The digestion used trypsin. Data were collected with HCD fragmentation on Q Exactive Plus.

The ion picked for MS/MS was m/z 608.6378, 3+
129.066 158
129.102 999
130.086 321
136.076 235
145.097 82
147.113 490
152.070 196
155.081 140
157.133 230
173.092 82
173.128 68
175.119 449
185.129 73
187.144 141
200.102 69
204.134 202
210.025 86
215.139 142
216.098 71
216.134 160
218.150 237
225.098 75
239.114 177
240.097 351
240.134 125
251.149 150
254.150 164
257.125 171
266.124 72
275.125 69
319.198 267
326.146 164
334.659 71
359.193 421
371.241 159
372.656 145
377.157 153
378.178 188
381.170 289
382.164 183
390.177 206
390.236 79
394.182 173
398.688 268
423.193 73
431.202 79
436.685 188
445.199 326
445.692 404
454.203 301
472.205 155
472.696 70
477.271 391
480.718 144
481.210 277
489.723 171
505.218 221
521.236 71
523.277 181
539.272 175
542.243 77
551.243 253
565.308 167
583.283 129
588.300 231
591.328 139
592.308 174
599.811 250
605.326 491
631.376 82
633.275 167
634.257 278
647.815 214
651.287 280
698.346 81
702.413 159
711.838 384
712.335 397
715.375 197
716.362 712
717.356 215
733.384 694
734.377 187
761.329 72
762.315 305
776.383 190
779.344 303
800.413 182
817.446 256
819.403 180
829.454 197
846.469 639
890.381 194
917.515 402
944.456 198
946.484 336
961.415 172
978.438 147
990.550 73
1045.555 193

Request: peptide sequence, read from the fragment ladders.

The 3+ precursor at m/z 608.6378 corresponds to a neutral mass of 1822.892 Da.

y series from the C-terminal end, starting value H2O + H+ (19.018):
y1 147.113: +128.095 = K
y2 218.150: +71.037 = A
y3 319.198: +101.048 = T
y4 390.236: +71.038 = A
y5 477.271: +87.035 = S
y6 605.326: +128.055 = Q
y7 733.384: +128.058 = Q
y8 846.469: +113.085 = L/I
y9 917.515: +71.046 = A
y10 1045.555: +128.040 = Q
End of the y ladder to MH+: 778.34 = unidentified residues

Take a proton (1.007) as the start and read the b series from the N-terminus:
b2 257.125: +256.118 = a gap consistent with Q + Q
b3 394.182: +137.057 = H
b5 651.287: +257.105 = a gap, perhaps A + W, or E + Q
b6 779.344: +128.057 = Q
b8 978.438: +199.094 = a gap, perhaps A + Q

So far the sequence reads {256.118}H{257.105}QQALQQSATAK, with masses in place of the unread parts. L = Leu or Ile.

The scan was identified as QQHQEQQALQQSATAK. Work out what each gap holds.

256.118 Da is QQ, whose residues add up to 256.117.
257.105 Da is QE, whose residues add up to 257.101.
Whole peptide: calculated 1822.892 Da, measured 1822.892.

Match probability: 0.99
Peak identities:
m/z 129.10: y1-H2O
m/z 130.09: y1-NH3
m/z 145.10: int(AT-CO)
m/z 147.11: y1
m/z 155.08: int(AT-H2O)
m/z 157.13: int(AL-CO)
m/z 173.09: int(AT)
m/z 185.13: int(AL)
m/z 200.10: int(QA)
m/z 216.10: int(QS)
m/z 218.15: y2
m/z 239.11: b2-H2O
m/z 240.10: b2-NH3
m/z 257.13: b2
m/z 266.12: int(QH)
m/z 319.20: y3
m/z 326.15: b5++
m/z 377.16: b3-NH3
m/z 381.17: b6-H2O++
m/z 390.18: b6++
m/z 390.24: y4
m/z 394.18: b3
m/z 445.20: b7-H2O++
m/z 445.69: b7-NH3++
m/z 454.20: b7++
m/z 477.27: y5
m/z 480.72: b8-H2O++
m/z 481.21: b8-NH3++
m/z 489.72: b8++
m/z 505.22: b4-NH3
m/z 588.30: y6-NH3
m/z 605.33: y6
m/z 633.28: b5-H2O
m/z 634.26: b5-NH3
m/z 651.29: b5
m/z 715.38: y7-H2O
m/z 716.36: y7-NH3
m/z 733.38: y7
m/z 761.33: b6-H2O
m/z 762.32: b6-NH3
m/z 779.34: b6
m/z 846.47: y8
m/z 890.38: b7-NH3
m/z 917.52: y9
m/z 961.42: b8-NH3
m/z 978.44: b8
m/z 1045.56: y10